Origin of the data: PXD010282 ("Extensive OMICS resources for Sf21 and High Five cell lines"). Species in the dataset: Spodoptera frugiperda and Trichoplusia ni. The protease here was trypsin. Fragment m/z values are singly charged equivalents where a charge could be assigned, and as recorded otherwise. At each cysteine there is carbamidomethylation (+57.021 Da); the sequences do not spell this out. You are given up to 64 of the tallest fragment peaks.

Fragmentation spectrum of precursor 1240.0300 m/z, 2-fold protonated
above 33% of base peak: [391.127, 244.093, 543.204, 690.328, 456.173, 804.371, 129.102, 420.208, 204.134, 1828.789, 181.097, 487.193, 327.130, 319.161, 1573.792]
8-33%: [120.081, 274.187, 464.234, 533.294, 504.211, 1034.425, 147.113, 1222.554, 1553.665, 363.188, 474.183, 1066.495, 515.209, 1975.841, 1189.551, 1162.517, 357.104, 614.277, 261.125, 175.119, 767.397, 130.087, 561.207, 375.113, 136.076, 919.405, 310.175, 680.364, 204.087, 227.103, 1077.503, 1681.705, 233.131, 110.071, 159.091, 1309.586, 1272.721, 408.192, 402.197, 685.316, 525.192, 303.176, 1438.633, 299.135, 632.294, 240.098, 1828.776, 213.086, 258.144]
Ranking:
- DQM[Oxidation]LFFQDEFKDDNPETSEK | 99%
Formula: C107H155N25O41S
Backbone bonds with an ion: 16 of 19
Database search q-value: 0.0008
Order not fixed by the main ion series: D1-Q2, P15-E16, S18-E19
Marked peaks: 391.13 b3, 244.09 b2, 690.33 y6, 456.17 int. DNPE, 804.37 y7, 129.10 y1-H2O, 1828.79 y15, 327.13 b3-CH4SO, 120.08 F immonium, 464.23 y4, 504.21 b4, 1034.43 y9, 147.11 y1, 1553.67 y13, 363.19 y3, 1975.84 y16, 1162.52 y10, 261.13 int. M[Oxidation]L, 130.09 y1-NH3, 919.41 y8, 227.10 int. PE, 1681.71 y14, 233.13 int. M[Oxidation]L-CO, 1309.59 y11, 408.19 int. M[Oxidation]LF, 1438.63 y12, 258.14 y2-H2O